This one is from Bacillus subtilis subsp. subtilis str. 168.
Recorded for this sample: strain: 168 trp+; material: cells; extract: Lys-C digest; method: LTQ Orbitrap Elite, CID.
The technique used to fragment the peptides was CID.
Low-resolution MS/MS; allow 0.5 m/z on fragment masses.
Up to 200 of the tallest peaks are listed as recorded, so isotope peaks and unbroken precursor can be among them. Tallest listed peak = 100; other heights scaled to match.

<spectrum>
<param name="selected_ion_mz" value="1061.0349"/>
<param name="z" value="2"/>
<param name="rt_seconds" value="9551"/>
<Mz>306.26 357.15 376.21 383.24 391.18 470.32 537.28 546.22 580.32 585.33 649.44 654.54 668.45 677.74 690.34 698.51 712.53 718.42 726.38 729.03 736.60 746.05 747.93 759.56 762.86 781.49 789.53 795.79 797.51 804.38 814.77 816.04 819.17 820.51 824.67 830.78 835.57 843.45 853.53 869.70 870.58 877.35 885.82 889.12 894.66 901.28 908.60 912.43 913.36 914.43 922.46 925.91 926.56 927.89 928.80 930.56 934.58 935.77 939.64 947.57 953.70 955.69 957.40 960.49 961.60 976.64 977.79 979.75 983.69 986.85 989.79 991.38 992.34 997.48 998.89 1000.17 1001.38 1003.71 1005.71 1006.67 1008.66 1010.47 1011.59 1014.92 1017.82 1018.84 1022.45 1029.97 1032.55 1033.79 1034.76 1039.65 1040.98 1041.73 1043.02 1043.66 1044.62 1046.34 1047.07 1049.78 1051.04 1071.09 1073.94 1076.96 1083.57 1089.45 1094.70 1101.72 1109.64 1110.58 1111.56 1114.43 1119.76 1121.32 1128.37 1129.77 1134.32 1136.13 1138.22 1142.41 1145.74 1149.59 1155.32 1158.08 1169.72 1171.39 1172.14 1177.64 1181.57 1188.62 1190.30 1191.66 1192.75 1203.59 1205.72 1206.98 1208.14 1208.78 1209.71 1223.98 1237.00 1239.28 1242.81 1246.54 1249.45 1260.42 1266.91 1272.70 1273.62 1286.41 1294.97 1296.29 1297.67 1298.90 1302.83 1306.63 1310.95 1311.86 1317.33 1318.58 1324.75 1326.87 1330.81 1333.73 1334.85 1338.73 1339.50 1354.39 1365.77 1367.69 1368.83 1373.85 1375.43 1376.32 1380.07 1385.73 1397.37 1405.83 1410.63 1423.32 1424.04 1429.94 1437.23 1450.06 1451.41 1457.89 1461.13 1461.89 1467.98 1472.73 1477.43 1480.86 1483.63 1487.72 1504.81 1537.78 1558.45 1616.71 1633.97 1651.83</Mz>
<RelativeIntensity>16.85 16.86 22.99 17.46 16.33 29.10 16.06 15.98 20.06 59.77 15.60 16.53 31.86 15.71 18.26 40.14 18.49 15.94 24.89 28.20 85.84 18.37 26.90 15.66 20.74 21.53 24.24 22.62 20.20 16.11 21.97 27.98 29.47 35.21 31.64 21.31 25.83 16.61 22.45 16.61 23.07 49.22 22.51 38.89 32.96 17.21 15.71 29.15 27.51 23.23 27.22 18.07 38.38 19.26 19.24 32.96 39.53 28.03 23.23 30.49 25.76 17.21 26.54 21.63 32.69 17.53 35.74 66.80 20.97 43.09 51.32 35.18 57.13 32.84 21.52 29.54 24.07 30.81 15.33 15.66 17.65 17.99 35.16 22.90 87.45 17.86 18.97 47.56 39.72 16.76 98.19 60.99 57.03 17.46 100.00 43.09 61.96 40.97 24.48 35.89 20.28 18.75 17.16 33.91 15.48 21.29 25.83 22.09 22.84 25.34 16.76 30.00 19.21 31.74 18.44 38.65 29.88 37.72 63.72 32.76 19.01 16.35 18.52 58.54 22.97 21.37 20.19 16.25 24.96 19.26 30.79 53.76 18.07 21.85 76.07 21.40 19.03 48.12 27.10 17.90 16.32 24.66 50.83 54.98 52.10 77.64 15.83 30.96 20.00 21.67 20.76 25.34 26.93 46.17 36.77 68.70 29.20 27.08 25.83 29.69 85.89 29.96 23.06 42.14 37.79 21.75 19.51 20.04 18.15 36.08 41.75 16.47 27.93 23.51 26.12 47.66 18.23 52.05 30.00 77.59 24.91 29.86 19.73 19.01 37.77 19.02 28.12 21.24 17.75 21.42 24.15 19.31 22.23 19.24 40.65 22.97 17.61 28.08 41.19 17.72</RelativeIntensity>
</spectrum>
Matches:
#1 [Carbamyl]-SLLIDIVDETGSVSEEMLK: 90%
Theoretical neutral mass: 2120.0559 Da; Mass error: -0.3 ppm; Bonds covered: 11 of 18; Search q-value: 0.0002; Organism: Bacillus subtilis; Measured neutral mass: 2120.055 Da; Order not fixed by the main ion series: S1-L3, D8-T10, M17-K19
Peak identities: y3 391.18, y5 649.44, y6 736.60, y7 835.57, y8 922.46, y9 979.75, y12 1324.75, y15 1651.83, b3 357.15, b4 470.32, b5 585.33, b6 698.51, b7 797.51, b13 1385.73, b14 1472.73, b8-H2O 894.66